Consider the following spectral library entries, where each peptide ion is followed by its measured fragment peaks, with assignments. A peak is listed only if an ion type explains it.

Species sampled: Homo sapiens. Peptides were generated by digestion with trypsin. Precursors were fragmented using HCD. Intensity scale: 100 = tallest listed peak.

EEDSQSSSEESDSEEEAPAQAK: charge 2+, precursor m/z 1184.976
* 216.097[5] [internal-SQ]
* 218.149[8] [y(2)]
* 241.082[4] [b(2)-H2O]
* 356.109[8] [b(3)-H2O]
* 443.140[13] [b(4)-H2O]
* 514.299[100] [y(5)]
* 571.201[13] [b(5)-H2O]
* 585.334[35] [y(6)]
* 658.232[12] [b(6)-H2O]
* 659.221[4] [b(6)-NH3]
* 676.241[8] [b(6)]
* 714.375[8] [y(7)]
* 745.262[4] [b(7)-H2O]
* 833.285[4] [b(8)-NH3]
* 843.418[14] [y(8)]
* 850.300[3] [b(8)]
* 972.473[3] [y(9)]
* 979.347[3] [b(9)]
* 1059.491[13] [y(10)]
* 1174.522[12] [y(11)]
* 1261.556[29] [y(12)]
* 1390.589[20] [y(13)]
* 1519.641[14] [y(14)]
* 1606.665[20] [y(15)]
* 1693.703[18] [y(16)]
* 1780.727[23] [y(17)]
* 1838.638[4] [b(17)-NH3]
ID confidence: confident, 99%

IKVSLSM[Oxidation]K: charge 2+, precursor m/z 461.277
* 72.082[16] [imm. V]
* 84.081[30] [imm. K-NH3]
* 86.097[33] [imm. L/I]
* 104.053[5] [imm. M]
* 129.102[100] [y(1)-H2O]
* 130.086[10] [y(1)-NH3]
* 147.113[12] [y(1)]
* 242.186[12] [b(2)]
* 294.147[3] [y(2)]
* 341.255[5] [b(3)]
* 372.733[4] [y(7)-CH4SO(2+)]
* 381.182[6] [y(3)]
* 404.734[14] [y(7)(2+)]
* 429.277[4] [precursor-CH4SO(2+)]
* 517.299[5] [y(5)-CH4SO]
* 581.296[15] [y(5)]
* 616.365[17] [y(6)-CH4SO]
* 680.364[33] [y(6)]
* 808.453[4] [y(7)]
ID confidence: confident, 99%